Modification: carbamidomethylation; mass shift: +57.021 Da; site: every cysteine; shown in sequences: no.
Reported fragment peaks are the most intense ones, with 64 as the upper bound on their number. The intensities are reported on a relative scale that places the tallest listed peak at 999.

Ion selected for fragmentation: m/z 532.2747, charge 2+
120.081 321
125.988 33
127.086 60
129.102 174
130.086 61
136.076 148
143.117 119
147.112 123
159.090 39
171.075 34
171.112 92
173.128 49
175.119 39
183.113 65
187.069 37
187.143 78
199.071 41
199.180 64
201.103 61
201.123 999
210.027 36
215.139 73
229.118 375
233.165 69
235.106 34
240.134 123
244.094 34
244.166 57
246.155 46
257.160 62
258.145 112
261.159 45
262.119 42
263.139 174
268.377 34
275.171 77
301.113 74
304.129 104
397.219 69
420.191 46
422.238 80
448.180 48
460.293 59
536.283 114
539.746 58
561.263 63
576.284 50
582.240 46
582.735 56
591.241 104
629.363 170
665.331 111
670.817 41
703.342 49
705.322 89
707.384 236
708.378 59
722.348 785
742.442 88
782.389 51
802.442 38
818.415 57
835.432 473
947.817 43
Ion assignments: 201.123 a2+; 722.348 y6+; 835.432 y7+; 229.118 b2+; 120.081 imm. F; 129.102 y1-H2O+; 147.112 y1+; 143.117 int LG-CO; 536.283 y4+; 258.145 y2-NH3+; 665.331 y5+; 171.112 int LG; 705.322 y6-NH3+; 422.238 y3+; 275.171 y2+; 301.113 int GEN; 257.160 y2-H2O+; 130.086 y1-NH3+; 448.180 int GENF; 262.119 int NF; 244.094 int EN
Peptide: DLLGENFQK (confidence 99%)
Theoretical neutral mass: 1062.5346 Da | Error: +0.3 ppm | Bond coverage: 7 of 8 | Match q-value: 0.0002 | Protein's organism: Homo sapiens | Precursor neutral mass: 1062.535 Da | Order taken from the database: D1-L2

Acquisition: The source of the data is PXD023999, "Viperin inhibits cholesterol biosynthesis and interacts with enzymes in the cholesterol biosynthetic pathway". Biological source: Homo sapiens. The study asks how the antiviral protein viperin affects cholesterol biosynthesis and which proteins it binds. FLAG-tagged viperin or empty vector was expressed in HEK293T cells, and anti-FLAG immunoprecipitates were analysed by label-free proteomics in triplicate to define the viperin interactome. Recorded for this sample: strain: HEK293T; material: cells; genotype: 3x-FLAG empty vector; treatment: anti-FLAG pull-down; extract: anti-FLAG immunoprecipitation. Proteins were subjected to digestion with trypsin. The fragmentation method was HCD, and the measurements were made on Orbitrap Fusion.